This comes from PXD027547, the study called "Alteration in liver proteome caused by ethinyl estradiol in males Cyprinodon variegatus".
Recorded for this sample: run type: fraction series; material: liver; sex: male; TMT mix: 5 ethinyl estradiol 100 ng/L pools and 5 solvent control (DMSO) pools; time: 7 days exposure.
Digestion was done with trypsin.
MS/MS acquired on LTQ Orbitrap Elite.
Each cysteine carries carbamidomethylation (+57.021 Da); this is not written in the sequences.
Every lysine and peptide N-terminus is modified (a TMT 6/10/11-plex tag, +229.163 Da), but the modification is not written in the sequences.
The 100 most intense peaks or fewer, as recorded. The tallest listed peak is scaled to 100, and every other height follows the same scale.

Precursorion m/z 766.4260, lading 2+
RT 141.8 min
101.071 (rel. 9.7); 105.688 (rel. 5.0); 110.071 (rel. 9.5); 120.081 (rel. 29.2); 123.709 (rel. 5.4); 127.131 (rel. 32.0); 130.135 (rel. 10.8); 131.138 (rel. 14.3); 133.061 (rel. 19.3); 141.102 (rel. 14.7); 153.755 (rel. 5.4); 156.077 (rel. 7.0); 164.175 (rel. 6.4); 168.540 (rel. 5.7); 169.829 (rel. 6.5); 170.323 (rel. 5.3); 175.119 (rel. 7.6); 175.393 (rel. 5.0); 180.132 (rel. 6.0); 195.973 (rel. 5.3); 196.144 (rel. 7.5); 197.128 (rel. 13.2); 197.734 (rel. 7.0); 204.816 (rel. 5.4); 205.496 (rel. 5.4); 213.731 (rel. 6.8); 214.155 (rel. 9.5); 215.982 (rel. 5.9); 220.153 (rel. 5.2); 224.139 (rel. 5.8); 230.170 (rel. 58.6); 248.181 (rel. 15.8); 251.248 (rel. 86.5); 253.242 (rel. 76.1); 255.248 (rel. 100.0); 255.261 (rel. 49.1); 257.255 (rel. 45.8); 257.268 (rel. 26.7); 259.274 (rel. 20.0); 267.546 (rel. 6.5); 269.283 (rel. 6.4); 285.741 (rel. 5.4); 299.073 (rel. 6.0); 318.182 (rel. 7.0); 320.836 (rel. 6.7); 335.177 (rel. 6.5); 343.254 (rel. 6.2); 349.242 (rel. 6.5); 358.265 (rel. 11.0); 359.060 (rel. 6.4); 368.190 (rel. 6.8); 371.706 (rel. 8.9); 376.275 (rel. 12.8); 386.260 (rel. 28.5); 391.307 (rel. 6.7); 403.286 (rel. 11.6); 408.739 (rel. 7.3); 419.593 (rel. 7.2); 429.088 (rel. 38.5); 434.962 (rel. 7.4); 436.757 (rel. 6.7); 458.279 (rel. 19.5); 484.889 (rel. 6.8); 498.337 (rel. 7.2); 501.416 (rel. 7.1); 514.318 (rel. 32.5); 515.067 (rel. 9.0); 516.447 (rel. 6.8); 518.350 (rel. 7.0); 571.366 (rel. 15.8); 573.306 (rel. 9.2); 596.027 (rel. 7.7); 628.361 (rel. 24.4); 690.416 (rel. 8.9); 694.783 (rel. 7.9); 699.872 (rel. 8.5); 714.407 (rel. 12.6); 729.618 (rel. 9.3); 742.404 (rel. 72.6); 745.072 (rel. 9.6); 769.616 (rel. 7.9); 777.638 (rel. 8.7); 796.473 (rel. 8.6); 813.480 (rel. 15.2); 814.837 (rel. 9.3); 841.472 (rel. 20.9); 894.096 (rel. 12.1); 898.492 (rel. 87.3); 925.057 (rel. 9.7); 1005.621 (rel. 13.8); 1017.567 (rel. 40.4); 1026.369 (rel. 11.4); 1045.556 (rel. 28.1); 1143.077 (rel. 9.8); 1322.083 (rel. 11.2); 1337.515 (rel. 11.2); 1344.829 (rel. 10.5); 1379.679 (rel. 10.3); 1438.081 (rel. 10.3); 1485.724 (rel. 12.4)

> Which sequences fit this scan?
GVQNNVGFIQLN (very high)

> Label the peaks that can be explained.
101.071 -> Q immonium, 120.081 -> F immonium, 127.131 -> reporter, 130.135 -> reporter, 131.138 -> reporter, 133.061 -> y1, 230.170 -> tag ion, 318.182 -> int. GFI, 358.265 -> a2, 386.260 -> b2, 514.318 -> b3, 628.361 -> b4, 714.407 -> a5, 742.404 -> b5, 813.480 -> a6, 841.472 -> b6, 898.492 -> b7, 1017.567 -> a8, 1045.556 -> b8

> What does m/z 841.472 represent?
Ion: b6. m/z: 841.472. Corresponds to the first 6 residues (GVQNNV), charge 1+.

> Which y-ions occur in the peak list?
y1.

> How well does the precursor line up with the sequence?
The m/z should be 766.4251 in theory, so the error is +1.1 ppm.